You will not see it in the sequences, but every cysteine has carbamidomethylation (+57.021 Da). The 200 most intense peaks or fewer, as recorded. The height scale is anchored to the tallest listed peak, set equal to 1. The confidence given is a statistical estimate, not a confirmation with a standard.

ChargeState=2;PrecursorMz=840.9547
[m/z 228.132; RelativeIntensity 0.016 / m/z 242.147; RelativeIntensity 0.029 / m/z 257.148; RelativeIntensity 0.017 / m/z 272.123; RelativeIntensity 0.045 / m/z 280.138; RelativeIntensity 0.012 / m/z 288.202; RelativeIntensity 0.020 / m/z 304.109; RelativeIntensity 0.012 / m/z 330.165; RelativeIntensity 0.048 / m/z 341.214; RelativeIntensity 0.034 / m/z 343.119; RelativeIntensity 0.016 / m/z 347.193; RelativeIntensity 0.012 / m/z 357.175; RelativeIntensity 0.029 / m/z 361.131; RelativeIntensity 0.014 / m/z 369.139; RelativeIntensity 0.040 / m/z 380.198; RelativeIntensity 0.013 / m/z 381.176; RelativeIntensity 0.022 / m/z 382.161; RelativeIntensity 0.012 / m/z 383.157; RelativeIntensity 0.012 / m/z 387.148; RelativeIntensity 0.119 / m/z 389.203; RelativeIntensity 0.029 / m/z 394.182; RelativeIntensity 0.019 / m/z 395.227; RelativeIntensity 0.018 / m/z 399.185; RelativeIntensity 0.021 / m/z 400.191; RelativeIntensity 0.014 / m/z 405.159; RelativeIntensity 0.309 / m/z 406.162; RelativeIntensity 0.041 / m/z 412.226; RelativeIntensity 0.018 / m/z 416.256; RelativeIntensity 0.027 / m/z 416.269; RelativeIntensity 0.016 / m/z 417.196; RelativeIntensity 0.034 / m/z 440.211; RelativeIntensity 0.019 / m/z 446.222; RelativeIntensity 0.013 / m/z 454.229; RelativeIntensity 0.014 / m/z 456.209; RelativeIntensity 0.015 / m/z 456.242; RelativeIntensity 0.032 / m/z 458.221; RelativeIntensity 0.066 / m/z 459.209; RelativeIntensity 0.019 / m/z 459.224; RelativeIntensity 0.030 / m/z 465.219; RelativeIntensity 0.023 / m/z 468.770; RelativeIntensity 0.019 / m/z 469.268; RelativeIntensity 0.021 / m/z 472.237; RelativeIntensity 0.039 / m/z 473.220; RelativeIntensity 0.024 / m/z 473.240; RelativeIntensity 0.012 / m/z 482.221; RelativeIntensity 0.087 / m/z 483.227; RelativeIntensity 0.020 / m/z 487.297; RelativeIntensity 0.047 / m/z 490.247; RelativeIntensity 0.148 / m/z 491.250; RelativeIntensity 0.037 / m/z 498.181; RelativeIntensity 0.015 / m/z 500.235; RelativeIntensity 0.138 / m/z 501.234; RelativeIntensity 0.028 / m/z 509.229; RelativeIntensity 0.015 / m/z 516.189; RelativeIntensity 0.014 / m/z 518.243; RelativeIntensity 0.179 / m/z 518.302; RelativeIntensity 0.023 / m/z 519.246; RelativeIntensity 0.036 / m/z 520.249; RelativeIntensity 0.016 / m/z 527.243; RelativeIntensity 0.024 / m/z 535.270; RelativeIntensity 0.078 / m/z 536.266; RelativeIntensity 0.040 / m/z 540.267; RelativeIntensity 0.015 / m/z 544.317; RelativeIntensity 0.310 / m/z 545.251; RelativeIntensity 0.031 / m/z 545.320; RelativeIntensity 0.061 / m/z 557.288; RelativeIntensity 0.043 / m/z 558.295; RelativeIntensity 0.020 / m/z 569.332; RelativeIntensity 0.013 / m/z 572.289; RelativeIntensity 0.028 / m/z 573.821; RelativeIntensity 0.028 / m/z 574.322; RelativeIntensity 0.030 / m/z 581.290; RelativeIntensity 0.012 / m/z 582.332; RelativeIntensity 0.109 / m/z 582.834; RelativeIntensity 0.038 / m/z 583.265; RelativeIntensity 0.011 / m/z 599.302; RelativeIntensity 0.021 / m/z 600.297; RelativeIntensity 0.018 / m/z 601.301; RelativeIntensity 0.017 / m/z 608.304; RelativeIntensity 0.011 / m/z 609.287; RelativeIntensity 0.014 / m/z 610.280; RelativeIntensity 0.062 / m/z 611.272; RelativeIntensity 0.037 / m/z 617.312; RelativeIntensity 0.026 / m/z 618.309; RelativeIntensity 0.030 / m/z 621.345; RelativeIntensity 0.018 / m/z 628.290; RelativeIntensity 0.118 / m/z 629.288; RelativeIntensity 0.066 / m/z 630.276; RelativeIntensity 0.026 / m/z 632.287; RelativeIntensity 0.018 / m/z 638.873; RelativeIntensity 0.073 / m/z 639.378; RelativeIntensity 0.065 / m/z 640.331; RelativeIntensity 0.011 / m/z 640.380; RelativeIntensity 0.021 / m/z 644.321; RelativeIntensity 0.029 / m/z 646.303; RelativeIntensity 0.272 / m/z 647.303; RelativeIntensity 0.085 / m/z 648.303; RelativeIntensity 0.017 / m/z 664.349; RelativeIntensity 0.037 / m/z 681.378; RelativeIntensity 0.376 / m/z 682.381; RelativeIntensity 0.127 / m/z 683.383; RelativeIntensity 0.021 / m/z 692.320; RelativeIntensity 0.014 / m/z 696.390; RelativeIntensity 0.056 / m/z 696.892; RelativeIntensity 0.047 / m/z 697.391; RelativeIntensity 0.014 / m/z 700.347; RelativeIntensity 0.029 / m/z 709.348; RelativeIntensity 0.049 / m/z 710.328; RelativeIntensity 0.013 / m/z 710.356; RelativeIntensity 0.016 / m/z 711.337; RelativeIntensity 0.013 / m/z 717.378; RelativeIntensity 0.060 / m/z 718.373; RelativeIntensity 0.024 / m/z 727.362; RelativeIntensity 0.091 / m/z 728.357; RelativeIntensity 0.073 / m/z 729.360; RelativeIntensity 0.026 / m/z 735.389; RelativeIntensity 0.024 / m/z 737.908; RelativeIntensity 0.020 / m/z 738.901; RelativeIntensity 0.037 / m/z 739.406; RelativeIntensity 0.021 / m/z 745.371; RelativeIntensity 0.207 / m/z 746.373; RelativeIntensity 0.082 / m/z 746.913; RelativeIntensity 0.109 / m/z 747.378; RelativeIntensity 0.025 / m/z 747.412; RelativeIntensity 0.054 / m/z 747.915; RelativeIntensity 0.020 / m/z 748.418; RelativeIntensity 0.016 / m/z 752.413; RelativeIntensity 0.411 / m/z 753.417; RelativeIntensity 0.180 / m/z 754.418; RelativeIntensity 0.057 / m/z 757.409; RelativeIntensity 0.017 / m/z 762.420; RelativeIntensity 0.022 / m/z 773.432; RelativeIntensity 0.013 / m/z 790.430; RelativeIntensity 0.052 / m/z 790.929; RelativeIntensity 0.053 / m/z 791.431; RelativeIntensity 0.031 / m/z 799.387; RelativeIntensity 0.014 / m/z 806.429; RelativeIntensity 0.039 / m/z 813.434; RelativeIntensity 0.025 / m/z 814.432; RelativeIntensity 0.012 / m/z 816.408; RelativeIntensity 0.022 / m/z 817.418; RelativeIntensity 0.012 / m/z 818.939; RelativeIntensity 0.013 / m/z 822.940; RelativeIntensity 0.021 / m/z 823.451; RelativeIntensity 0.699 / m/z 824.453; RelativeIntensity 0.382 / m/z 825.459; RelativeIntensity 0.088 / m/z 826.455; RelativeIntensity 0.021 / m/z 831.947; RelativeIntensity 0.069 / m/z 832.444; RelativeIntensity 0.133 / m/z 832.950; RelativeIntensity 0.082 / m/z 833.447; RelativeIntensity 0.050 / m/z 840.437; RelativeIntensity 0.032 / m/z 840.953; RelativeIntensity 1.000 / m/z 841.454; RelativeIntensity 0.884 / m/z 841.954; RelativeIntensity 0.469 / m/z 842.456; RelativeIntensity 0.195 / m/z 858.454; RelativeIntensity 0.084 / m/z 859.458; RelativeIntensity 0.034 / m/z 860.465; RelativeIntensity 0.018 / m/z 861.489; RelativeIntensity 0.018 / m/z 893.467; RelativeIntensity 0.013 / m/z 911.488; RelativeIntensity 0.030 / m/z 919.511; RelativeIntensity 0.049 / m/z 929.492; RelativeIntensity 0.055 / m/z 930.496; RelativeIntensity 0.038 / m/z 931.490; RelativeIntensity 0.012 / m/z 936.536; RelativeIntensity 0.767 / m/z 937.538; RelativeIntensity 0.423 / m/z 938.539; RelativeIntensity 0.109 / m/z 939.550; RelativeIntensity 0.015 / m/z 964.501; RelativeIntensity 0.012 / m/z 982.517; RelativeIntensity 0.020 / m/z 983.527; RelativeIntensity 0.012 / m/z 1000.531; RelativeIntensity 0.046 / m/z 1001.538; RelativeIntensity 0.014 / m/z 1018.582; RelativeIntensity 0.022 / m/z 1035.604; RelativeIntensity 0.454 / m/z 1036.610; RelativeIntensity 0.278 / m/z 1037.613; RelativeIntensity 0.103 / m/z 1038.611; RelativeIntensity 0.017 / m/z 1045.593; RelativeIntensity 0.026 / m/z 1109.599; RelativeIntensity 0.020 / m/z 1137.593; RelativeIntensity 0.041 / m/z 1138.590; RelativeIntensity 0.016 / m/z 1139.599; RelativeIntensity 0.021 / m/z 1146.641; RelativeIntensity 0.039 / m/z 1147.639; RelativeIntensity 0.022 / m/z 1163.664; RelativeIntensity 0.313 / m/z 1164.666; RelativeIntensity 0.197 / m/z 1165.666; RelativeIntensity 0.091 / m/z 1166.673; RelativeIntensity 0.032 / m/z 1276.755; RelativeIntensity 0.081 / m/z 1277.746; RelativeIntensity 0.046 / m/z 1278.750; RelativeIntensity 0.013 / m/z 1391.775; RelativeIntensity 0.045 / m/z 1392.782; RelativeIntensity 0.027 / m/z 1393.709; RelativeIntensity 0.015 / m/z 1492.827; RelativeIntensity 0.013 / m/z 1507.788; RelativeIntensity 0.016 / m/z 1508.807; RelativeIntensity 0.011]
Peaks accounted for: y2+ 288.202 | y3+ 416.256 | y4+ 487.297 | y5+ 544.317 | y6+ 681.378 | y7+ 752.413 | y8+ 823.451 | y8++ 412.226 | y9+ 936.536 | y9++ 468.770 | y10+ 1035.604 | y10++ 518.302 | y11+ 1163.664 | y11++ 582.332 | y12+ 1276.755 | y12++ 638.873 | y13+ 1391.775 | y13++ 696.390 | y14+ 1492.827 | y14++ 746.913 | y15++ 790.430 | b4+ 405.159 | b5+ 518.243 | b6+ 646.303 | b7+ 745.371 | b8+ 858.454 | b9+ 929.492 | b10+ 1000.531 | b11+ 1137.593 | b14+ 1393.709 | y6-NH3+ 664.349 | y7-NH3+ 735.389 | y8-NH3+ 806.429 | y9-NH3+ 919.511 | y10-NH3+ 1018.582 | y11-NH3+ 1146.641 | y11-NH3++ 573.821 | y14-H2O++ 737.908 | b3-H2O+ 272.123 | b4-H2O+ 387.148 | b5-H2O+ 500.235 | b6-H2O+ 628.290 | b7-H2O+ 727.362 | b9-H2O+ 911.488 | b10-H2O+ 982.517 | a5+ 490.247 | a6+ 618.309 | a7+ 717.378 | a11+ 1109.599 | parent-H2O++ 831.947 | parent-NH3++ 832.444 | parent++ 840.953 | internal-QV 228.132 | internal-LQ 242.147 | internal-AAH 280.138 | internal-TDL 330.165 | internal-LQV 341.214 | internal-DLQ 357.175 | internal-HGAQ 394.182 | internal-STDL 417.196 | internal-DLQV 456.242 | internal-TDLQ 458.221 | b4+ 13C 406.162 | internal-TDLQ 13C 459.224 | y9++ 13C 469.268 | a5+ 13C 491.250 | b5-H2O+ 13C 501.234 | b5+ 13C 519.246 | b5+ 13C2 520.249 | y5+ 13C 545.320 | y11-NH3++ 13C 574.322 | y11++ 13C 582.834 | y12++ 13C 639.378 | b6+ 13C 647.303 | b6+ 13C2 648.303 | y6+ 13C 682.381 | y6+ 13C2 683.383 | y13++ 13C 696.892 | y13++ 13C2 697.391 | b7+ 13C 746.373 | b7+ 13C2 747.378 | y14++ 13C 747.412 | y14++ 13C2 747.915 | y14++ 13C3 748.418 | y7+ 13C 753.417 | y7+ 13C2 754.418 | y15++ 13C 790.929 | y15++ 13C2 791.431 | y8+ 13C 824.453 | y8+ 13C2 825.459 | parent-NH3++ 13C 832.950 | parent-NH3++ 13C2 833.447 | parent++ 13C 841.454 | parent++ 13C2 841.954 | parent++ 13C3 842.456 | b8+ 13C 859.458 | b8+ 13C2 860.465 | b9+ 13C 930.496 | y9+ 13C 937.538 | y9+ 13C2 938.539 | y9+ 13C3 939.550 | b10-H2O+ 13C 983.527 | b10+ 13C 1001.538 | y10+ 13C 1036.610 | y10+ 13C2 1037.613 | y10+ 13C3 1038.611 | b11+ 13C 1138.590 | b11+ 13C2 1139.599 | y11-NH3+ 13C 1147.639 | y11+ 13C 1164.666 | y11+ 13C2 1165.666 | y11+ 13C3 1166.673 | y13+ 13C 1392.782
Candidate sequences:
  TSTDLQVLAAHGAQIR [99%]
PTMs: none; Formula: C71H121N23O24; Monoisotopic mass: 1679.8955 Da; Precursor error: -0.4 ppm; Bond coverage: 14 of 15; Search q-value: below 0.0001

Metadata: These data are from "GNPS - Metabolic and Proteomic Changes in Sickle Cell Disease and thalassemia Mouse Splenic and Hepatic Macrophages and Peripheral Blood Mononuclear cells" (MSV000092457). Sample organism: Mus musculus. The study asks how macrophage metabolism and proteome are reprogrammed in two mouse models of beta-globin disorders: Berkeley sickle cell mice (Berk-ss) and beta-thalassemia mice (Hbbth3/+). Both are compared with background C57BL6/J mice. Spleen macrophages, liver macrophages and peripheral blood mononuclear cells were profiled by metabolomics and proteomics. Sample conditions: material: spleen macrophages; health: beta-thalassemia; genotype: Hbbth3/+ (heterozygous beta1/beta2 globin deletion). The protease here was trypsin. The data come from timsTOF Pro 2.